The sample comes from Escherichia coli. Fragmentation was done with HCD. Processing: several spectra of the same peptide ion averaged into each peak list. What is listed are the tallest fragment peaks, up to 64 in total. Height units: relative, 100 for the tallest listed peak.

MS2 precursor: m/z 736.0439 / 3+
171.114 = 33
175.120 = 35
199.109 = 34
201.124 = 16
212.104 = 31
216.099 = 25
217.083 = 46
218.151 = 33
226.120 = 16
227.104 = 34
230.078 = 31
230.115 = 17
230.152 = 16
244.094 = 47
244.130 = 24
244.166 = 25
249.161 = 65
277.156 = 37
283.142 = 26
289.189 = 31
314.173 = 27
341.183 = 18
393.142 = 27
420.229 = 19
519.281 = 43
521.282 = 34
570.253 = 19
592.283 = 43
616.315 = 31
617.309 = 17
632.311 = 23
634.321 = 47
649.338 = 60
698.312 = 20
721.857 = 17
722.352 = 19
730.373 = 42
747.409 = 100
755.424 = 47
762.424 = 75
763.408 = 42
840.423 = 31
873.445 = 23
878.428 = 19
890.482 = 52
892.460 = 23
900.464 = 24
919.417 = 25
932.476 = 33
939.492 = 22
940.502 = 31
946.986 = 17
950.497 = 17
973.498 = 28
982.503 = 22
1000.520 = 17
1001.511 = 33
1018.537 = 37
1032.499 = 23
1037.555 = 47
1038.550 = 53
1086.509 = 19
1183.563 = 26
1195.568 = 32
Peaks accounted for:
- y2 +AK, 218.151
- y3 +A, 289.189
- y4 +M, 420.229
- y5 +T, 521.282
- y6 +Q, 649.338
- y7 +I, 762.424
- y8 +Q, 890.482
- y9 +Q, 1018.537
- y11^2 +SQ, 617.309
- y13^2 +PE, 730.373
- b2 +ND, 230.078
- b3 +Y, 393.142
- b5 +KL, 634.321
- b6 +L, 747.409
- b8 +PE, 973.498
- y2-NH3, 201.124
- y6-NH3, 632.311
- y8-NH3, 873.445
- y9-H2O, 1000.520
- y9-NH3, 1001.511
- y13-NH3^2, 721.857
- y18-H2O^2, 1037.555
- b5-H2O, 616.315
- int. PE-CO, 199.109
- int. QT-H2O, 212.104
- int. SQ, 216.099
- int. ES, 217.083
- int. PE, 227.104
- int. QT, 230.115
- int. PESQQ, 570.253
- int. PESQQQ, 698.312
- y13-NH3^2 13C, 722.352
First choice: NDYKLLPESQQQIQTMAAK
Confidence in the match: very high
Molecular formula: C95H156N26O32S | Explained intensity: 53% | Taxon: Escherichia coli | Stretches of unproven order: N1-D2, K4-L5, P7-E8, S9-Q10, A18-K19